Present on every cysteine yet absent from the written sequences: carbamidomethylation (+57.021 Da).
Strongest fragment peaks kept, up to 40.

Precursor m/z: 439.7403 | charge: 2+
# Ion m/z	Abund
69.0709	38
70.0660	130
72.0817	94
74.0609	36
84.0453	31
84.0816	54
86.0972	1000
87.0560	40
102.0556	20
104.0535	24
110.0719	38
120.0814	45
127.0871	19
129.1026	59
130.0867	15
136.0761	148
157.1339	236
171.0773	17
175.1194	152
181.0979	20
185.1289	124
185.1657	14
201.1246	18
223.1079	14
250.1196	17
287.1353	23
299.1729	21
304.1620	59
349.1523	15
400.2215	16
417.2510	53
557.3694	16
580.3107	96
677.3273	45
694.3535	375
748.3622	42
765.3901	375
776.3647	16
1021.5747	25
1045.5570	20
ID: IANYLER, 99%
Molecular formula: C39H63N11O12; Calculated mass: 877.4658 Da; Intensity explained: 80%; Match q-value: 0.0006; Measured neutral mass: 877.466 Da; Order not fixed by the main ion series: none
Interpreted peaks: imm E-H2O = 84.0453, imm L/I = 86.0972, imm N = 87.0560, imm E = 102.0556, imm Y = 136.0761, a2 = 157.1339, y1 = 175.1194, b2 = 185.1289, y2-NH3 = 287.1353, b3 = 299.1729, y2 = 304.1620, ANY internal = 349.1523, y3-NH3 = 400.2215, y3 = 417.2510, y4 = 580.3107, y5-NH3 = 677.3273, y5 = 694.3535, y6-NH3 = 748.3622, y6 = 765.3901

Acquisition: Organism(s): Enterobacter cloacae. Sample conditions: strain: ATCC 23355; material: cell lysate; extract: streptavidin enrichment of click-labelled proteins. Enzyme used for proteolysis: trypsin. Data acquired on Q Exactive Plus. Processing: isotope clusters collapsed and converted to charge 1; other peaks left as measured.